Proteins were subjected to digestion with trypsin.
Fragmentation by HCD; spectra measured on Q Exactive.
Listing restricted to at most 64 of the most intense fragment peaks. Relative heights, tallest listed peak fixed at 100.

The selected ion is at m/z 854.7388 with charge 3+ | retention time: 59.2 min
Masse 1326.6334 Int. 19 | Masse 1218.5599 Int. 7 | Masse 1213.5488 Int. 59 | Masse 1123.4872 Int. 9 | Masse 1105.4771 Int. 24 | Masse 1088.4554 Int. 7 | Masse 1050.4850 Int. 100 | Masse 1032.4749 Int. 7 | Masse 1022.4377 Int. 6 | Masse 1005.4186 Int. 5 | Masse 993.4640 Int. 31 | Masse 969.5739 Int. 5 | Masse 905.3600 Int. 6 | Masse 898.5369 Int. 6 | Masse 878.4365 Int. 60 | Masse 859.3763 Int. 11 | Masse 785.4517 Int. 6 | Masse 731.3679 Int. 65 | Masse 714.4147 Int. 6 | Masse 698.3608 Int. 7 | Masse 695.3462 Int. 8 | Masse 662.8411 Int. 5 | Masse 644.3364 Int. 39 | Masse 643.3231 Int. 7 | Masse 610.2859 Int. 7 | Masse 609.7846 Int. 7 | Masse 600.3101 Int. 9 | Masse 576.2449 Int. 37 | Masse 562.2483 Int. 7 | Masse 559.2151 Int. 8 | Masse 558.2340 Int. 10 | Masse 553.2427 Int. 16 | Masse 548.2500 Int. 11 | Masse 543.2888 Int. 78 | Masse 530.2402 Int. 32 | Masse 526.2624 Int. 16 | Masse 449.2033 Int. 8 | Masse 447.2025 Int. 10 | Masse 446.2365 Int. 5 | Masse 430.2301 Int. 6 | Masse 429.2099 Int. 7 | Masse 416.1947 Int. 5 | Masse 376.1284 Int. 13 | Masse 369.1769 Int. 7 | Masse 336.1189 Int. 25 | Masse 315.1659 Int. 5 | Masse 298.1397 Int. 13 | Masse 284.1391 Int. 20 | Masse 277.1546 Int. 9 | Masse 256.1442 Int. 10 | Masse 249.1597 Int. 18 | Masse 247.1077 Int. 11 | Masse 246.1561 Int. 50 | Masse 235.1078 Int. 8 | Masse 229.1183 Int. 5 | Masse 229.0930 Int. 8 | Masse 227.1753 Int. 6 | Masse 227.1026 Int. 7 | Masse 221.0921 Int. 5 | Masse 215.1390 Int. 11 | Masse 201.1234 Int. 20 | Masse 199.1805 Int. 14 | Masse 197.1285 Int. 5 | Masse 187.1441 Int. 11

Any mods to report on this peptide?
Yes, the peptide carries oxidation on M5.

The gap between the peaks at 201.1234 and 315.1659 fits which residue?
For a gap of 114.0425, the match is asparagine (N), with residue mass 114.0429.

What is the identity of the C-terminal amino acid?
Arginine [R].

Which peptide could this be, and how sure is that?
1) TVNNM(+15.99)PWYTILYGDFSTPAEAR (confidence 99%)

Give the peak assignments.
y2 = 246.1561, y4 = 446.2365, y5 = 543.2888, y6 = 644.3364, y7 = 731.3679, y8 = 878.4365, y9 = 993.4640, y10 = 1050.4850, y11 = 1213.5488, y12 = 1326.6334, b2 = 201.1234, b3 = 315.1659, b4 = 429.2099, b5 = 576.2449, b7 = 859.3763, b8 = 1022.4377, b9 = 1123.4872, y5-NH3 = 526.2624, y10-H2O = 1032.4749, b3-NH3 = 298.1397, b5-H2O = 558.2340, b5-NH3 = 559.2151, b8-NH3 = 1005.4186, b9-H2O = 1105.4771, b10-H2O = 1218.5599, a5 = 548.2500, int. TI-CO = 187.1441, int. TI-H2O = 197.1285, int. IL-CO = 199.1805, int. TI = 215.1390, int. YG = 221.0921, int. IL = 227.1753, int. NN = 229.0930, int. FS = 235.1078, int. LY-CO = 249.1597, int. PW-CO = 256.1442, int. LY = 277.1546, int. PW = 284.1391, int. YGD = 336.1189, int. PAEA = 369.1769, int. NNM(+15.99) = 376.1284, int. PWY = 447.2025, int. LYGD = 449.2033